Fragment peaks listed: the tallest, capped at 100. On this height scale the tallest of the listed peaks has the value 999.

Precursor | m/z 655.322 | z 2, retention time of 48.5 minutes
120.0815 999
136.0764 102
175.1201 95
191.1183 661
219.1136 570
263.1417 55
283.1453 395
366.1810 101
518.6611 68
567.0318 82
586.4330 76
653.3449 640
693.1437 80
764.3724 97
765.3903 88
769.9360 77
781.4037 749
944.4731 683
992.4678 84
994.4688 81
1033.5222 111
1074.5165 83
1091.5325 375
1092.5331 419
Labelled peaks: 175.1201 -> y1, 653.3449 -> y5, 781.4037 -> y6, 944.4731 -> y7, 1091.5325 -> y8, 219.1136 -> b2, 366.1810 -> b3, 764.3724 -> y6-17, 1074.5165 -> y8-17, 191.1183 -> a2, 120.0815 -> immonium F, 136.0764 -> immonium Y, 1092.5331 -> y8 M+1
Rank 1: AFFYQSFLMR
P(correct): 0.99
Modified residues: none | Elemental formula: C64H88N14O14S | Explained intensity: 82% | Taxon: Homo sapiens | Precursor neutral mass: 1308.629 Da | Residues whose order the peaks leave open: A1-F2, S6-M9

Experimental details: Organism of origin: Homo sapiens. Proteolytic enzyme: trypsin. Fragmentation method: HCD.